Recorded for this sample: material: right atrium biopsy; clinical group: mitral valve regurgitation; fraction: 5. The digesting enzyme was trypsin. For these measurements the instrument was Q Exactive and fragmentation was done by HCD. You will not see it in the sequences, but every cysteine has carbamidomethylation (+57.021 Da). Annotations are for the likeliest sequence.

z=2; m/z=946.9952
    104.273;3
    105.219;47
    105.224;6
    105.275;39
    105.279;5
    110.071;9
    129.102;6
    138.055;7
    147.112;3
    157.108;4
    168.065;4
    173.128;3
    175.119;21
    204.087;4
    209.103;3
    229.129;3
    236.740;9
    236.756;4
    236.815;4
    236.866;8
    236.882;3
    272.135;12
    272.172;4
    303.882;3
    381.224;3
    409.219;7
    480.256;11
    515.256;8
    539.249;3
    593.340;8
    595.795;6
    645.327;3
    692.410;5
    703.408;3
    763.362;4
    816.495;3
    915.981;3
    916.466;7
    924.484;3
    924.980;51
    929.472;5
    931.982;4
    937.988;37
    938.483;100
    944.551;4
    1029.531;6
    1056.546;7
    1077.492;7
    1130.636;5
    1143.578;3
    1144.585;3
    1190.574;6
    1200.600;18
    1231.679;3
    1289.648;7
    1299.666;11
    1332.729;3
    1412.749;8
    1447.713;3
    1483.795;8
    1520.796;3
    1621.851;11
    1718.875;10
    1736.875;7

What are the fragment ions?
ion	m/z
y1	175.12
y7	703.41
y8	816.50
y9	944.55
y10	1130.64
y11	1231.68
y12	1332.73
y14	1520.80
y15	1621.85
y16	1736.88
b2	272.14
b7	763.36
b9	1077.49
b9 2+	539.25
b10	1190.57
b10 2+	595.80
b11	1289.65
b11 2+	645.33
b13	1447.71
b16	1718.88
y1-H2O	157.11
y2-NH3	229.13
precursor-H2O 2+	937.99
precursor-NH3 2+	938.48

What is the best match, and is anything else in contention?
RDTSTTTWQIVSATVAR
Posterior probability: 99%